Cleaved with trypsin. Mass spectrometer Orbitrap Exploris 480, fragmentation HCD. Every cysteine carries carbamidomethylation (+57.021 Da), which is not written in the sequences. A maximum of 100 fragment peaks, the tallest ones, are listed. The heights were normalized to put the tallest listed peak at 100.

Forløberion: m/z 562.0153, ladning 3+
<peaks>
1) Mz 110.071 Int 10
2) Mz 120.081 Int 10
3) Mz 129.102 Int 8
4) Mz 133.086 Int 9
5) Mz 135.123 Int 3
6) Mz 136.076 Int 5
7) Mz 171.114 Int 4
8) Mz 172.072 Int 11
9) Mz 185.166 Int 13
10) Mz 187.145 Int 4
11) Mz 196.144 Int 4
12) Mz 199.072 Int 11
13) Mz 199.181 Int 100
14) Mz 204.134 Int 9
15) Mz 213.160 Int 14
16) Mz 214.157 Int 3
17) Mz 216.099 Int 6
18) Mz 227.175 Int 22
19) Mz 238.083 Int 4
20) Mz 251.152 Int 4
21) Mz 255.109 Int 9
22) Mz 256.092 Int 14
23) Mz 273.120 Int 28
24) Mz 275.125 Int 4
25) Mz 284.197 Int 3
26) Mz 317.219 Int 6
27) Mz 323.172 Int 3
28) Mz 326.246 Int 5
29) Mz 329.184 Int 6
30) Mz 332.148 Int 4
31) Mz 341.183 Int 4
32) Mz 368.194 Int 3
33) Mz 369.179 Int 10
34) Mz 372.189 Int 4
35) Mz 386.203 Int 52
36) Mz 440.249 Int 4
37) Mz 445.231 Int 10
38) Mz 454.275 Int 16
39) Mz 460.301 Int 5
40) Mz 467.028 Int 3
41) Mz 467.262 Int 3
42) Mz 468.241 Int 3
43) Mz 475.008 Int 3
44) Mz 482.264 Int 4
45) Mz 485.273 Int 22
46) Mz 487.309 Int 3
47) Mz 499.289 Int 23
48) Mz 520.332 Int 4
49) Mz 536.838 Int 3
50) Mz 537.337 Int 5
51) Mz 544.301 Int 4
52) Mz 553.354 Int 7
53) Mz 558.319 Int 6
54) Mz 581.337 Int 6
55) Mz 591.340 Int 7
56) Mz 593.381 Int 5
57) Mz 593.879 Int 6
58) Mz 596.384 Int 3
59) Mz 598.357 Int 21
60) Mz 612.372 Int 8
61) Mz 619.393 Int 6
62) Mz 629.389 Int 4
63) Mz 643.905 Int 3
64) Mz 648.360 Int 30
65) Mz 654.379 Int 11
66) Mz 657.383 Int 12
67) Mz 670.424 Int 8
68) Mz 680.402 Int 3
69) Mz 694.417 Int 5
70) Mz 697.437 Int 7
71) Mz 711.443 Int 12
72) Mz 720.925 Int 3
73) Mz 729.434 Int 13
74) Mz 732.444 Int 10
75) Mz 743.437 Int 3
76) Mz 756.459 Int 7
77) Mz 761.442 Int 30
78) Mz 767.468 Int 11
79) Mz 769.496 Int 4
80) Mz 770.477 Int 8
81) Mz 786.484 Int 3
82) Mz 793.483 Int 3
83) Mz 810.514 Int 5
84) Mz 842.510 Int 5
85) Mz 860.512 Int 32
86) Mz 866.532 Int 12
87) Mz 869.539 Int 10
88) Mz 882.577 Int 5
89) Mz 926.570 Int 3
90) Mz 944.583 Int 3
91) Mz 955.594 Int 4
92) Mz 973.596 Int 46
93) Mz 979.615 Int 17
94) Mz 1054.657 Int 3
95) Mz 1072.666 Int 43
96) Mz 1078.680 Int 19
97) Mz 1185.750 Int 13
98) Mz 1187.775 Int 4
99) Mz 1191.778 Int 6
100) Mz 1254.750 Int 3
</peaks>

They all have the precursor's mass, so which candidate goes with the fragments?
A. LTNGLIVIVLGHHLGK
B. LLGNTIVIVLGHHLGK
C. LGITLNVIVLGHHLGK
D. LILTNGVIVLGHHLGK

Candidate B, LLGNTIVIVLGHHLGK. Matched b and y ions by option: 18 for A, 20 for B, 15 for C and 15 for D.

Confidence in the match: 99%
Fragment matches:
m/z 110.071: H immonium
m/z 129.102: y1-H2O
m/z 171.114: internal LG
m/z 172.072: internal GN
m/z 185.166: internal IV-CO
m/z 199.181: a2
m/z 204.134: y2
m/z 213.160: internal IV
m/z 216.099: internal NT
m/z 227.175: b2
m/z 251.152: internal HL
m/z 255.109: internal GNT-H2O
m/z 273.120: internal GNT
m/z 275.125: internal HH
m/z 284.197: b3
m/z 317.219: y3
m/z 326.246: internal IVI
m/z 329.184: internal NTI
m/z 332.148: internal GHH
m/z 386.203: internal LGNT
m/z 445.231: internal LGHH
m/z 454.275: y4
m/z 482.264: b5-NH3
m/z 487.309: y9^2
m/z 499.289: b5
m/z 536.838: y10^2
m/z 591.340: y5
m/z 593.381: y11^2
m/z 593.879: y11^2 isotope
m/z 612.372: b6
m/z 643.905: y12^2
m/z 648.360: y6
m/z 694.417: b7-NH3
m/z 711.443: b7
m/z 720.925: y14-NH3^2
m/z 729.434: y14^2
m/z 732.444: b14-NH3^2
m/z 761.442: y7
m/z 860.512: y8
m/z 973.596: y9
m/z 1072.666: y10
m/z 1185.750: y11